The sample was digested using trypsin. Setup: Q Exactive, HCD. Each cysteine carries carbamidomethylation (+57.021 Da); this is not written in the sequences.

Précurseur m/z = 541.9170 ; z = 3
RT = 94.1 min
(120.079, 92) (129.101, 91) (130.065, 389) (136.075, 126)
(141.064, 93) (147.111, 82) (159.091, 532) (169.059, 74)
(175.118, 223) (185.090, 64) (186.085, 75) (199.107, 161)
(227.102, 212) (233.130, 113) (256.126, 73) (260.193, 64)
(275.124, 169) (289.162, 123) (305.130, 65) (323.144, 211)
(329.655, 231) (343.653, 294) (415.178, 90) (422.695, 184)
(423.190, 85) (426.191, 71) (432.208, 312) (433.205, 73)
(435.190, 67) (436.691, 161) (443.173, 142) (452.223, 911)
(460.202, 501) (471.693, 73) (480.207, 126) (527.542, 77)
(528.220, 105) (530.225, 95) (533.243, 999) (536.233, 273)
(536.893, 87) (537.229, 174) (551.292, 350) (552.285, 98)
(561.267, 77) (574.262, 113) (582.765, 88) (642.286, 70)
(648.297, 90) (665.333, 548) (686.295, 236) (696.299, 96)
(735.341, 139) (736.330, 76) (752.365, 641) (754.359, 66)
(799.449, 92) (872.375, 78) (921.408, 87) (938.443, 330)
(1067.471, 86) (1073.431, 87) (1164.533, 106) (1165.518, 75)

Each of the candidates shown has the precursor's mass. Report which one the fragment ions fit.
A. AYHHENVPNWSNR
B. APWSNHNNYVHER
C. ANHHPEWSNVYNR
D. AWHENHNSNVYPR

C = ANHHPEWSNVYNR.

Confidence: 99%
Ion assignments: {"452.223": "y3+", "752.365": "y6+", "665.333": "y5+", "159.091": "W immonium", "460.202": "b4+", "551.292": "y4+", "938.443": "y7+", "432.208": "a4+", "343.653": "b6++", "536.233": "prec-NH3+++", "686.295": "b6+", "175.118": "y1+", "227.102": "int. PE", "323.144": "b3+", "537.229": "b9++", "275.124": "int. HH", "199.107": "int. PE-CO", "436.691": "b7++", "443.173": "b4-NH3+", "735.341": "y6-NH3+", "480.207": "b8++", "136.075": "Y immonium", "289.162": "y2+", "574.262": "y9-NH3++", "1164.533": "y9+", "528.220": "b9-H2O++", "582.765": "y9++", "921.408": "y7-NH3+", "872.375": "b7+", "186.085": "b2+", "169.059": "b2-NH3+", "471.693": "b8-NH3++", "435.190": "y3-NH3+", "305.130": "b3-H2O+"}